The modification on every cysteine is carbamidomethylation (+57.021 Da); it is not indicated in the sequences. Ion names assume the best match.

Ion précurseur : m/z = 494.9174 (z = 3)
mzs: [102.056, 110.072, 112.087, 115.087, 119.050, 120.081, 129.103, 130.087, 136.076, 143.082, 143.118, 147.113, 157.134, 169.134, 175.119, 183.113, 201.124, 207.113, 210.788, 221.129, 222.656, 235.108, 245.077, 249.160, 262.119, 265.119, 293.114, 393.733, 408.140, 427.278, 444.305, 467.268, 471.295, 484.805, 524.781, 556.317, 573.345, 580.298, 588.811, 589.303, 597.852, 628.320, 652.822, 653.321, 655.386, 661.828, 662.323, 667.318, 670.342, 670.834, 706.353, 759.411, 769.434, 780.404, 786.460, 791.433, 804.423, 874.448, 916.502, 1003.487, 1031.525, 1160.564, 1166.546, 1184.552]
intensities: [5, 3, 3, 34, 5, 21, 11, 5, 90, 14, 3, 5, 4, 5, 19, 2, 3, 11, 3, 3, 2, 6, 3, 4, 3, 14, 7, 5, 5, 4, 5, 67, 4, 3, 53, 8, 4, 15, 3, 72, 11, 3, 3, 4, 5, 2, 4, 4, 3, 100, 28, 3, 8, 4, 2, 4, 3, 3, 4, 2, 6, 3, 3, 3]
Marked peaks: 175.119 y1 +R | 444.305 y3 +LR | 222.656 y3^2 | 573.345 y4 +Q(deam) | 786.460 y6 +NV | 393.733 y6^2 | 467.268 y7^2 +F | 524.781 y8^2 +D | 589.303 y9^2 +E | 670.834 y10^2 +Y | 706.353 y11^2 +A | 143.082 b2 +AA | 427.278 y3-NH3 | 556.317 y4-NH3 | 655.386 y5-NH3 | 769.434 y6-NH3 | 916.502 y7-NH3 | 1031.525 y8-NH3 | 1160.564 y9-NH3 | 580.298 y9-H2O^2 | 661.828 y10-H2O^2 | 662.323 y10-NH3^2 | 115.087 a2 | 207.113 int AY-CO | 235.108 int AY | 245.077 int ED | 262.119 int FN | 265.119 int YE-CO | 293.114 int YE | 408.140 int YED | 102.056 immonium E | 112.087 immonium R-NH3 | 120.081 immonium F | 136.076 immonium Y
Possible identities:
- AAYEDFNVQ(deam)LRR | firm, 99%
Modifications: deamidation on Q9
Intensity explained: 84%
Cleavages seen: 9 of 11
Source protein: Mucin-5B (MUC5B, Q9HC84)
Position in protein: 109-120
Precursor neutral mass: 1481.730 Da
Residues the ladder does not order: N7-V8, L10-R11

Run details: Origin (species): Homo sapiens. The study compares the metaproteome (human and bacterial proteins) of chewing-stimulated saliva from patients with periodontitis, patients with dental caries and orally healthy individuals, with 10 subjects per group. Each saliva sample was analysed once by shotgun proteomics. Experimental condition: material: stimulated saliva; extract: LysC and trypsin digest; method: nano-LC C18 reversed phase, Q Exactive HF, top12 DDA HCD. Digestion was done with trypsin. Note that fragmentation was by HCD.